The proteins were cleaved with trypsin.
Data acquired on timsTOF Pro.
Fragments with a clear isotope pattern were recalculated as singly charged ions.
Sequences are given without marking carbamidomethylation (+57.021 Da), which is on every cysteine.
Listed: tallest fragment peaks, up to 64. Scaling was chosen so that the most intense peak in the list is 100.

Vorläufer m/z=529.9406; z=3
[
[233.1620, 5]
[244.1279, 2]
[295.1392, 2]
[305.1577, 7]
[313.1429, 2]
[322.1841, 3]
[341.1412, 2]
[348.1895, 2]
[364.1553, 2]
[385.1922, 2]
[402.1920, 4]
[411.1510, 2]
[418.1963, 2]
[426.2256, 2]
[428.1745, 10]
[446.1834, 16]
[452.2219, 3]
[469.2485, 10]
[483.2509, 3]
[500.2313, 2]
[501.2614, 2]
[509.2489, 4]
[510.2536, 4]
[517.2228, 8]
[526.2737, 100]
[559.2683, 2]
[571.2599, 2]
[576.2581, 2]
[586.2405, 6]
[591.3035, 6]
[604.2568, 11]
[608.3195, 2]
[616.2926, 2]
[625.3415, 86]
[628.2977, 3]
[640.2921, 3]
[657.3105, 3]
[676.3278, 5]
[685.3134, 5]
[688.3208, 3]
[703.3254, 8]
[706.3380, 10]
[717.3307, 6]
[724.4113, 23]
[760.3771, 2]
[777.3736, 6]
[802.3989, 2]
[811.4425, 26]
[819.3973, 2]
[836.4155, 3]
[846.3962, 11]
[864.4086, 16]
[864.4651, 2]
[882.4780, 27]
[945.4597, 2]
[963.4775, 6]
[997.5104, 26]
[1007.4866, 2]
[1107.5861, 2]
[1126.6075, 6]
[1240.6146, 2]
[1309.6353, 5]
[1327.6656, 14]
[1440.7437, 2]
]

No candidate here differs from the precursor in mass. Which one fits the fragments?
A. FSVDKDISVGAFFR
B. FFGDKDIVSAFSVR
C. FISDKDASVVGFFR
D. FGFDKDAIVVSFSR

C: FISDKDASVVGFFR. Compare the matched b and y ions: 3 for A, 2 for B, 17 for C and 1 for D.

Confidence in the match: very high, 99%
Explained peaks:
mz,ion
322.1841,y2
469.2485,y3
526.2737,y4
625.3415,y5
724.4113,y6
811.4425,y7
882.4780,y8
997.5104,y9
1240.6146,y11
1327.6656,y12
1440.7437,y13
348.1895,b3
591.3035,b5
706.3380,b6
777.3736,b7
864.4086,b8
963.4775,b9
305.1577,y2-NH3
452.2219,y3-NH3
509.2489,y4-NH3
608.3195,y5-NH3
864.4651,y8-H2O
1107.5861,y10-H2O
1309.6353,y12-H2O
688.3208,b6-H2O
846.3962,b8-H2O
945.4597,b9-H2O
233.1620,a2
836.4155,a8
244.1279,internal DK
446.1834,internal SDKD